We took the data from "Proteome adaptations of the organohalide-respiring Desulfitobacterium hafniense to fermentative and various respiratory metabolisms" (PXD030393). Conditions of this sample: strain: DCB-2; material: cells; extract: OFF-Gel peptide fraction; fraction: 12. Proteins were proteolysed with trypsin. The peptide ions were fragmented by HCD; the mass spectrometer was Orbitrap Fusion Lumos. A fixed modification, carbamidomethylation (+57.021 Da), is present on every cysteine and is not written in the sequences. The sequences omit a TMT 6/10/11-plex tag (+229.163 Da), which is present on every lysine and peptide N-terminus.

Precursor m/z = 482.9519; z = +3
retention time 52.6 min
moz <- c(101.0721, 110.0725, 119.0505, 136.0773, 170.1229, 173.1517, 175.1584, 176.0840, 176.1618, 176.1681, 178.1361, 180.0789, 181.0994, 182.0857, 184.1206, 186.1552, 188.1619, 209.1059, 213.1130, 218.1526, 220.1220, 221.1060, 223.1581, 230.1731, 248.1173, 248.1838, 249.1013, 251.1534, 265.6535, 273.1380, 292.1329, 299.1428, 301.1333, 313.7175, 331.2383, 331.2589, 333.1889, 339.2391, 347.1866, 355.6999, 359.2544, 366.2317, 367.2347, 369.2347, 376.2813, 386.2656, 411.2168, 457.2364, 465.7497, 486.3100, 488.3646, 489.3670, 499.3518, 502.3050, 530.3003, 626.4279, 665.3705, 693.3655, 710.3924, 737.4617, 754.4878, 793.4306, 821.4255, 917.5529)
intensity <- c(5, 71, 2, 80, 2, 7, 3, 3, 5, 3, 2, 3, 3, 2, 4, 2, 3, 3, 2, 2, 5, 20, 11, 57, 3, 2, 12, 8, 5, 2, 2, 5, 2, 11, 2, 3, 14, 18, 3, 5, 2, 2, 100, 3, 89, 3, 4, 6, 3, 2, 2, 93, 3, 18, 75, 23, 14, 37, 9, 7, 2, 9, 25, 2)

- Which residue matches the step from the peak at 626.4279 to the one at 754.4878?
  A residue mass of 128.0586, that of glutamine (Q), matches the observed gap of 128.0599.

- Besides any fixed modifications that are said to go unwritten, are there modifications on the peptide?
  No, none.

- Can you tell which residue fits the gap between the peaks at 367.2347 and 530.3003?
  Gap: 163.0656 | Match: tyrosine (Y) | Residue mass: 163.0633

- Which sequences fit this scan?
  1) HYYQHLK, 99%

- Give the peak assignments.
  376.2813	y1
489.3670	y2
626.4279	y3
313.7175	y3^2
754.4878	y4
917.5529	y5
367.2347	b1
184.1206	b1^2
530.3003	b2
265.6535	b2^2
693.3655	b3
347.1866	b3^2
821.4255	b4
411.2168	b4^2
359.2544	y1-NH3
737.4617	y4-NH3
369.2347	y4-NH3^2
339.2391	a1
502.3050	a2
665.3705	a3
793.4306	a4
223.1581	int. HL-CO
251.1534	int. HL
292.1329	int. YQ
101.0721	imm Q
110.0725	imm H
136.0773	imm Y
230.1731	cleaved tag

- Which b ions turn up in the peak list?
  b1, b2, b3 and b4.